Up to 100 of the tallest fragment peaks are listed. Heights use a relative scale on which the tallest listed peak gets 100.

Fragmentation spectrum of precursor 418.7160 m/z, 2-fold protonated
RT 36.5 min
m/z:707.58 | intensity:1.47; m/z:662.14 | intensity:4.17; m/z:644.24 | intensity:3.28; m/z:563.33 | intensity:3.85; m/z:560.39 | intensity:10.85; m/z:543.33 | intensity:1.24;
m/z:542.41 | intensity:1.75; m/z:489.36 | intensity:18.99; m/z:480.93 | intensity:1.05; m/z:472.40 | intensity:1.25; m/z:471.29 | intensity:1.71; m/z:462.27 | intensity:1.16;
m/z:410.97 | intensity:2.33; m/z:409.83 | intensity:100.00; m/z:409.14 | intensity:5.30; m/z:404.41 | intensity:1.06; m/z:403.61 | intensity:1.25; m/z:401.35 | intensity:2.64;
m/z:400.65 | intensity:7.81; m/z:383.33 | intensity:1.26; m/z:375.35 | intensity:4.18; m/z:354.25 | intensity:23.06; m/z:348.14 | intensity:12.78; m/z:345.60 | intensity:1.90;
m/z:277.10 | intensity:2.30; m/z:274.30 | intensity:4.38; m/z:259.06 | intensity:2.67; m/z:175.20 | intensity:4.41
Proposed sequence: (ac)-SFANTVR (very high)
Modified residues: acetylation on the N-terminus
Chemical formula: C36H57N11O12
Theoretical neutral mass: 835.4188 Da
Observed mass: 835.417 Da
Matched peaks:
409.83	parent-H2O²⁺
354.25	y(6)²⁺
489.36	y(4)
348.14	b(3)
560.39	y(5)
175.20	y(1)
274.30	y(2)
375.35	y(3)
563.33	b(5)
644.24	b(6)-H2O
259.06	b(2)-H2O
277.10	b(2)
462.27	b(4)

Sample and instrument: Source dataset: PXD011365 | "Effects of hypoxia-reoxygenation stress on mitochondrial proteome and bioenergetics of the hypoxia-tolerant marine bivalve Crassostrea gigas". The sample material stems from Magallana gigas. Sample conditions: material: gill mitochondria. Cleavage enzyme: trypsin. The peptide ions were fragmented by CID. Expect fragment mass errors of up to 0.5 m/z.